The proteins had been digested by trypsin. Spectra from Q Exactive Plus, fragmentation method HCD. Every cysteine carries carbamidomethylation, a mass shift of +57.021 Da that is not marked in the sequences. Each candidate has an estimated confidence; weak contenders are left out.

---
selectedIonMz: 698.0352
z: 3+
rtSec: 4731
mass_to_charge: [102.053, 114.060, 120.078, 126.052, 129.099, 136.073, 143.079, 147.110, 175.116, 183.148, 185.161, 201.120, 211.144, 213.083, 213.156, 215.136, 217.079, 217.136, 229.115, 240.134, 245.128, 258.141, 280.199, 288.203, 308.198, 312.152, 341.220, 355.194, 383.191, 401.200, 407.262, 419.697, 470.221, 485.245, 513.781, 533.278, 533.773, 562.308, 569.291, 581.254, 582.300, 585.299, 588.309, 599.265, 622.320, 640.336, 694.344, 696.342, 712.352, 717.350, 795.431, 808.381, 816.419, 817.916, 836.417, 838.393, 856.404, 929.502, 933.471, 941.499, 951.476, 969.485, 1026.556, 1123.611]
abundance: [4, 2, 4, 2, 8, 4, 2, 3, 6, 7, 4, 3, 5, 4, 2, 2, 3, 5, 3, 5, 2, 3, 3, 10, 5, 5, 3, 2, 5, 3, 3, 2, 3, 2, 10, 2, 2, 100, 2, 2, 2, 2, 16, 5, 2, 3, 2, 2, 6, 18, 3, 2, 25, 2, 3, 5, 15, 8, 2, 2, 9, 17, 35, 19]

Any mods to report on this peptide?
No modifications to list.

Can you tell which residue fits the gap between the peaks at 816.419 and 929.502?
The peaks are 113.083 apart, matching leucine or isoleucine (L/I) with residue mass 113.084.

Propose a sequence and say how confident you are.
{"EKPDVASELPPIVEGNEIR": "confident"}

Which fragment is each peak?
| m/z | ion |
|---|---|
| 175.12 | y1 |
| 288.20 | y2 |
| 588.31 | y5 |
| 717.35 | y6 |
| 816.42 | y7 |
| 929.50 | y8 |
| 1026.56 | y9 |
| 513.78 | y9 2+ |
| 1123.61 | y10 |
| 562.31 | y10 2+ |
| 258.14 | b2 |
| 355.19 | b3 |
| 470.22 | b4 |
| 569.29 | b5 |
| 856.40 | b8 |
| 969.49 | b9 |
| 485.25 | b9 2+ |
| 533.77 | b10 2+ |
| 582.30 | b11 2+ |
| 240.13 | b2-H2O |
| 622.32 | b6-H2O |
| 312.15 | b6-NH3 2+ |
| 838.39 | b8-H2O |
| 419.70 | b8-H2O 2+ |
| 951.48 | b9-H2O |
| 102.05 | a1 |
| 183.15 | int. LP-CO |
| 211.14 | int. LP |
| 217.08 | int. SE |
| 308.20 | int. LPP |
| 383.19 | int. PDVA |
| 401.20 | int. ASEL |
| 407.26 | int. PPIV |
| 599.27 | int. PDVASE |